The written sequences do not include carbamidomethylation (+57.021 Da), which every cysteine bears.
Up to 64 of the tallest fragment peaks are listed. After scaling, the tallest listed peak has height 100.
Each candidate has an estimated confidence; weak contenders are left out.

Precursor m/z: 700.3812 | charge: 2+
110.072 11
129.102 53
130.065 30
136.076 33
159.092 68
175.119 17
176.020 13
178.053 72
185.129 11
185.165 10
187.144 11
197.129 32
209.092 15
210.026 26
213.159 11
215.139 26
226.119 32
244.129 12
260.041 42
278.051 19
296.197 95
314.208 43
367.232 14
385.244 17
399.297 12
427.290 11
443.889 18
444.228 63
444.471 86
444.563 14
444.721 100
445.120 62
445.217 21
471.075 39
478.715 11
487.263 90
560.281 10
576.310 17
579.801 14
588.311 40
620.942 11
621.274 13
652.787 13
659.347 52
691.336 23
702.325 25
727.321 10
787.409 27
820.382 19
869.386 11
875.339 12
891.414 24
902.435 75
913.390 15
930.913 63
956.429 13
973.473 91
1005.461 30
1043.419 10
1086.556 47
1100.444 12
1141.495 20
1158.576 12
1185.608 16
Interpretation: LTVLADQATPTNR
Conf.: 99%
Modified residues: none
Formula: C59H102N18O21
Monoisotopic mass: 1398.7467 Da
Explained intensity: 35%
Source protein: Neurofascin (Nfasc, P97685)
Position in protein: 607-619
Stretches of unproven order: L1-T2, P10-N12
Annotation:
175.12 y1
487.26 y4
588.31 y5
659.35 y6
787.41 y7
902.44 y8
973.47 y9
1086.56 y10
215.14 b2
314.21 b3
427.29 b4
197.13 b2-18
296.20 b3-18
187.14 a2
399.30 a4
385.24 int. TVLA

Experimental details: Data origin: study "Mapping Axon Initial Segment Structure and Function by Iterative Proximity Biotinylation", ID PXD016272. Sample organism: Rattus norvegicus. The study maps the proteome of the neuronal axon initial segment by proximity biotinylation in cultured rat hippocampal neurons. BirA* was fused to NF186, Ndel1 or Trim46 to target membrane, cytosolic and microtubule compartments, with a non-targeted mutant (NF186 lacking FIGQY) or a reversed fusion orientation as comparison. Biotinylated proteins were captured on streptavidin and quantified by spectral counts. The sample: strain: Sprague-Dawley; material: primary hippocampal neurons; extract: streptavidin pull-down of biotinylated proteins. Enzyme used for proteolysis: trypsin. Fragmentation = HCD.